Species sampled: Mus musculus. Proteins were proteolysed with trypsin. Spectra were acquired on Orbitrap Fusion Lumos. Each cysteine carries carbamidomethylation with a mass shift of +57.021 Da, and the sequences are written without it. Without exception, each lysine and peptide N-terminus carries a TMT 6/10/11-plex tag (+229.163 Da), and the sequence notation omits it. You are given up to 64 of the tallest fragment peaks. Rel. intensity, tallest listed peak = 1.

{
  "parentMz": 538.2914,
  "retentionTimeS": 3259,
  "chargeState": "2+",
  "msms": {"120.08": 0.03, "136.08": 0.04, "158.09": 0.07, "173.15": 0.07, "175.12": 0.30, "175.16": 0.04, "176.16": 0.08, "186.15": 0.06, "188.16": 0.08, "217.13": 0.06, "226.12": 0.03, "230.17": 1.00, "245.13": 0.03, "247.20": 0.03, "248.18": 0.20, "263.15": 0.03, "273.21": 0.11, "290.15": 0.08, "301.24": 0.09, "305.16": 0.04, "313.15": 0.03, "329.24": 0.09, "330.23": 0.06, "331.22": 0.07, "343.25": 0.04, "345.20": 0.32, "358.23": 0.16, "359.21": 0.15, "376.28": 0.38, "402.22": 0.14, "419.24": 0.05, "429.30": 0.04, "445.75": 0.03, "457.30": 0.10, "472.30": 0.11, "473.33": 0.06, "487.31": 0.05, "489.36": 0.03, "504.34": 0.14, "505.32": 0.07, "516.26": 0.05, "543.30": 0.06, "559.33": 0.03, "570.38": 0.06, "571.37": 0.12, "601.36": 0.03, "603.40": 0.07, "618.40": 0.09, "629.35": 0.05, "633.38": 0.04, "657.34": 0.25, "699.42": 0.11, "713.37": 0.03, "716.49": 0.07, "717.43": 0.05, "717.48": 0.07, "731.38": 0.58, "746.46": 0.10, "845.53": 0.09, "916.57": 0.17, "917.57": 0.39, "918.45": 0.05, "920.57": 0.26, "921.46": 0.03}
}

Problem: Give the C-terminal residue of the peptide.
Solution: Residue: arginine (R).

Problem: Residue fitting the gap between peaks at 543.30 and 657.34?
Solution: gap=114.04; residue=asparagine (N); residue mass=114.04

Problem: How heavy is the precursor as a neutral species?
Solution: 1074.568 Da, found by subtracting 1.00728 from the m/z and multiplying the difference by 2.

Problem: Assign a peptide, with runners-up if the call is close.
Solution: DPTNPFR, 90%

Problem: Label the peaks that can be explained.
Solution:
y1 175.12
y3 419.24
y6 731.38
b1 345.20
b3 543.30
b4 657.34
y1-17 158.09
y2-17 305.16
y3-17 402.22
y4-17 516.26
y6-18 713.37
a4 629.35
int PTN 313.15
F immonium 120.08
cleaved tag 230.17

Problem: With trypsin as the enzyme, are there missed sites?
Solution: It has none.

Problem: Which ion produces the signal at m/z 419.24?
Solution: mz=419.24; ion=y3; description=the last 3 residues (PFR), charge 1+

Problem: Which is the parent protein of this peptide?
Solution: Disintegrin and metalloproteinase domain-containing protein 10 (Adam10, O35598), residues 286 to 292.

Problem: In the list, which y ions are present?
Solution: y1, y3 and y6.